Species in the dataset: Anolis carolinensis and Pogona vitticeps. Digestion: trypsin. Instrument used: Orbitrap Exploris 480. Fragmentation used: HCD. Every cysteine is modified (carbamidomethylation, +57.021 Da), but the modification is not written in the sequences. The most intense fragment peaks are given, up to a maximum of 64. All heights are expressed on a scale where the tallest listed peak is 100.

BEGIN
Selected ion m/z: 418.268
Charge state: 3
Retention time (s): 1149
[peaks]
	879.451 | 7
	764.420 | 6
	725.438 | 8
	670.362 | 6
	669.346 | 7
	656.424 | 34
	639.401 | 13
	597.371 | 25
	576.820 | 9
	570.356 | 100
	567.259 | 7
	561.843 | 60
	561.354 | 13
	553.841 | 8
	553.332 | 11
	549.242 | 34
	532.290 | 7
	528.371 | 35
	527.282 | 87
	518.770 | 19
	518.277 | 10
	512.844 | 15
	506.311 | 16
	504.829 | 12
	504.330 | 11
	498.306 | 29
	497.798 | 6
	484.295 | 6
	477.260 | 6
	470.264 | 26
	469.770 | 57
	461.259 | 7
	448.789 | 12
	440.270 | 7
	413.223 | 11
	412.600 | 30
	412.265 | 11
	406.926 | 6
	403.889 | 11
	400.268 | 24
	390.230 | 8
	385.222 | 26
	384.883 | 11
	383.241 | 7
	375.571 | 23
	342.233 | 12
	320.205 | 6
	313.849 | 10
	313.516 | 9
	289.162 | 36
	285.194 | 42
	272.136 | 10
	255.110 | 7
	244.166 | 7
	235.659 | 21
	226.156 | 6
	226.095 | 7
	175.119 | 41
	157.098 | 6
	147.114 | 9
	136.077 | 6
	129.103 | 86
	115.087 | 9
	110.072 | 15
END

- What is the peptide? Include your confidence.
  - LDRIVQKRPK - 0.99

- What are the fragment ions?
  129.103 → y1-H2O
147.114 → y1
226.156 → y2-H2O
244.166 → y2
320.205 → y5-NH3(2+)
342.233 → y8(3+)
383.241 → y3-NH3
385.222 → b3
400.268 → y3
412.265 → prec-H2O(3+)
498.306 → b4
504.330 → y8-NH3(2+)
504.829 → y8-NH3(2+)+i
512.844 → y8(2+)
528.371 → y4
553.841 → b9(2+)
561.354 → y9-H2O(2+)
561.843 → y9-NH3(2+)
570.356 → y9(2+)
597.371 → b5
639.401 → y5-NH3
656.424 → y5
725.438 → b6